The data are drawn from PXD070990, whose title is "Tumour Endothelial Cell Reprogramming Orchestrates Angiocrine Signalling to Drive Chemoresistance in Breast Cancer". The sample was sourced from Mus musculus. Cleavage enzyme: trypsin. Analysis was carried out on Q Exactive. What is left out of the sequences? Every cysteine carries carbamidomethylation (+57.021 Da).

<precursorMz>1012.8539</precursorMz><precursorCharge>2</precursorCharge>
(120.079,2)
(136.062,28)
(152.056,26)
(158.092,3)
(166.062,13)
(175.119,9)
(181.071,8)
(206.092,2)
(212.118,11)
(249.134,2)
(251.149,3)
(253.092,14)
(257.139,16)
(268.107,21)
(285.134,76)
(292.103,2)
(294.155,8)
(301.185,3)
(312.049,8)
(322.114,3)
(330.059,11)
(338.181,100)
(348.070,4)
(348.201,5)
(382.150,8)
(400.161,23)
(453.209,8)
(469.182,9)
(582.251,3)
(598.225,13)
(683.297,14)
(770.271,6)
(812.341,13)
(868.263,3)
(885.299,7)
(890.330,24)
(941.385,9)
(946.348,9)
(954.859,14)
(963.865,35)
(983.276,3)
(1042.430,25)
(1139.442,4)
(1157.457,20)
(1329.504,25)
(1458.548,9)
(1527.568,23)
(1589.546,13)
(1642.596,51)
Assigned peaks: y1 +R (175.119); y2 +Y (338.181); y3 +D (453.209); y4 +E (582.251); y5 +T (683.297); y6 +E (812.341); y7 +E (941.385); y8 +T (1042.430); y9 +D (1157.457); y11 +GD (1329.504); y12 +E (1458.548); b2 +FH (285.134); b3 +D (400.161); b8 (983.276); y1-17 (158.092); y9-18 (1139.442); y13-98 (1527.568); y14-98 (1642.596); y15-98^2 (890.330); b3-18 (382.150); b4-98 (469.182); b5-98 (598.225); b7-98 (770.271); b8-98 (885.299); b14-98 (1589.546); a2 (257.139); prec-98^2 (963.865); internal HD (253.092); immonium F (120.079)
Best match: FHDS[Phospho]EGDDTEETEDYR
Probability correct: 99%
Competing matches: none found
PTMs: phosphorylation on S4
Error: -1.2 ppm
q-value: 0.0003
Measured neutral mass: 2023.693 Da